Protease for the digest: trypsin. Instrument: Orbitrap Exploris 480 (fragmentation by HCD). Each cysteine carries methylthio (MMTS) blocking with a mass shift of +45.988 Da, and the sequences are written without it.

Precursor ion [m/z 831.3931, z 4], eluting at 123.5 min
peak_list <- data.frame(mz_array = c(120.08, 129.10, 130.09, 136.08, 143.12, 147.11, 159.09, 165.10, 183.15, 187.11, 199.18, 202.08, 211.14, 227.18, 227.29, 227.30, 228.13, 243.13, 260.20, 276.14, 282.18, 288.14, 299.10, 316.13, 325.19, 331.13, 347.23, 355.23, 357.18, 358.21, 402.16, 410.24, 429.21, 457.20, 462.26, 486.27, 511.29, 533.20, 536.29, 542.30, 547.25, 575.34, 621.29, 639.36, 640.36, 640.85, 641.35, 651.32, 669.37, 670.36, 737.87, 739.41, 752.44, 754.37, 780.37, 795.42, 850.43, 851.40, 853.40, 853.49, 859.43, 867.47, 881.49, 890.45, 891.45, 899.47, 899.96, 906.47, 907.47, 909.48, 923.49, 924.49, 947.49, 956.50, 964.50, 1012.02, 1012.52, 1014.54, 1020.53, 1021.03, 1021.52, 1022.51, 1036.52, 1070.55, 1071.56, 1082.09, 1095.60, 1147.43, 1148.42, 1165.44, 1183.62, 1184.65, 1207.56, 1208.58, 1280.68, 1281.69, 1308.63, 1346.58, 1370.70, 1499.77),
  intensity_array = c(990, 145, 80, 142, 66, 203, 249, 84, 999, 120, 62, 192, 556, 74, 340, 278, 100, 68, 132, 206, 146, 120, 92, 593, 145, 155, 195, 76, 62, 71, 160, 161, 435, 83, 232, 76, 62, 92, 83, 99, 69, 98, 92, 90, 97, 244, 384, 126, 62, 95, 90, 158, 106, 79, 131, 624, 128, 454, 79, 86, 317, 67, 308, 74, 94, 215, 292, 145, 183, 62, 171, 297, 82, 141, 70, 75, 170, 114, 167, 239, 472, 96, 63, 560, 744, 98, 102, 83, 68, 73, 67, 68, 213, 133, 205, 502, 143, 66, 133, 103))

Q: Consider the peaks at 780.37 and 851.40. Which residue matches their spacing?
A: Difference 71.03, in line with alanine (A) (residue mass 71.04).

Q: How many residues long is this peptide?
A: 32 amino acid residues.

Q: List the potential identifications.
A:
- SNEAMATDSNSGLIDVPLAQTGEGIAECELLK, 99%

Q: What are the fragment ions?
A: 129.10 y1-H2O, 130.09 y1-NH3, 147.11 y1, 202.08 b2, 260.20 y2, 282.18 int PLA, 331.13 b3, 357.18 int GEGI, 402.16 b4, 410.24 int PLAQ, 511.29 int PLAQT, 533.20 b5, 651.32 y5, 754.37 y14(2+), 780.37 y6, 850.43 y16-H2O(2+), 851.40 y7, 859.43 y16(2+), 899.96 y17-H2O(2+), 964.50 y8, 1021.52 y9, 1070.55 y20-H2O(2+), 1147.43 b12-H2O, 1148.42 b12-NH3, 1165.44 b12, 1207.56 y11, 1308.63 y12

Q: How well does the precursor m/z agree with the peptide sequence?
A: The error is +0.6 ppm, given a calculated m/z of 831.3926.

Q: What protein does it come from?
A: Lipoamide acyltransferase component of branched-chain alpha-keto acid dehydrogenase complex, mitochondrial (BCE2, Q9M7Z1), residues 63 to 94; it is shared, with other genes numbering 2.

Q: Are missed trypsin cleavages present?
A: It has none.

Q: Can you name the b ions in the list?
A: b2, b3, b4, b5 and b12.